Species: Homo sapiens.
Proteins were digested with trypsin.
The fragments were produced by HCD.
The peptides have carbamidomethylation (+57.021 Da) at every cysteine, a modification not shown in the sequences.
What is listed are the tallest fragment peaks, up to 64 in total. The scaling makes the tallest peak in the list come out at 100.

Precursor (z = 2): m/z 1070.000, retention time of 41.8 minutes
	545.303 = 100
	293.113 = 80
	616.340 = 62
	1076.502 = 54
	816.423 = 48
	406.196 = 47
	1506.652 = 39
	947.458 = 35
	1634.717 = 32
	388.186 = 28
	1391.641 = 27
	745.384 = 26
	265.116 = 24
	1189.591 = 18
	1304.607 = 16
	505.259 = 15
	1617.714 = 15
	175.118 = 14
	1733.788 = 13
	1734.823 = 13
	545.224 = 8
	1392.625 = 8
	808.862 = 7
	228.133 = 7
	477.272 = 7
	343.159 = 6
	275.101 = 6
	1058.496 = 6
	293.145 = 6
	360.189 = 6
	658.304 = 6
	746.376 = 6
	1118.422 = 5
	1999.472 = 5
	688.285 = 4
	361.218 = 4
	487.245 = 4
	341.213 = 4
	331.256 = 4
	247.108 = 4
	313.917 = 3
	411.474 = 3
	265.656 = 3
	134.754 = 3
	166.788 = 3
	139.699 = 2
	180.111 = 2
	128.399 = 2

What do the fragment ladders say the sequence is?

For the precursor at m/z 1070.000 in charge state 2+, the neutral mass is 2137.985 Da.

y ladder as read from the C-terminus, with water plus a proton (19.018) as the base:
y1 175.118: +156.100 = R
y3 361.218: +186.100 = a mass that would fit S + V
y5 545.303: +184.085 = a mass that would fit P + S
y6 616.340: +71.037 = A
y7 745.384: +129.044 = E
y8 816.423: +71.039 = A
y9 947.458: +131.035 = M
y10 1076.502: +129.044 = E
y11 1189.591: +113.089 = L/I
y12 1304.607: +115.016 = D
y13 1391.641: +87.034 = S
y14 1506.652: +115.011 = D
y15 1634.717: +128.065 = Q
y16 1733.788: +99.071 = V
From the last y ion up to MH+: 405.20 = an unassigned stretch

b-ion series, N-terminus onward, starting at 1.007 (a proton):
b2 293.113: +292.106 = a mass that would fit E + Y
b3 406.196: +113.083 = L/I
b4 505.259: +99.063 = V

Result: {292.106}LVQDSDLEMAEA{184.085}{186.100}R, incomplete where a mass is shown. Each L may be isoleucine.

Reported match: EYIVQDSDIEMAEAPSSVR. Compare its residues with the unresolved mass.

The gap of 292.106 is EY, calculated 292.106.
The gap of 184.085 is PS, calculated 184.085.
The gap of 186.100 is SV, calculated 186.100.
The peptide's calculated mass is 2137.984 Da.

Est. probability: 99%
Annotation:
- 175.118: y1
- 228.133: int. VQ
- 265.116: a2
- 275.101: b2-H2O
- 293.113: b2
- 343.159: int. VQD
- 361.218: y3
- 388.186: b3-H2O
- 406.196: b3
- 477.272: a4
- 505.259: b4
- 545.303: y5
- 616.340: y6
- 745.384: y7
- 808.862: y15-H2O 2+
- 816.423: y8
- 947.458: y9
- 1058.496: y10-H2O
- 1076.502: y10
- 1189.591: y11
- 1304.607: y12
- 1391.641: y13
- 1506.652: y14
- 1617.714: y15-NH3
- 1634.717: y15
- 1733.788: y16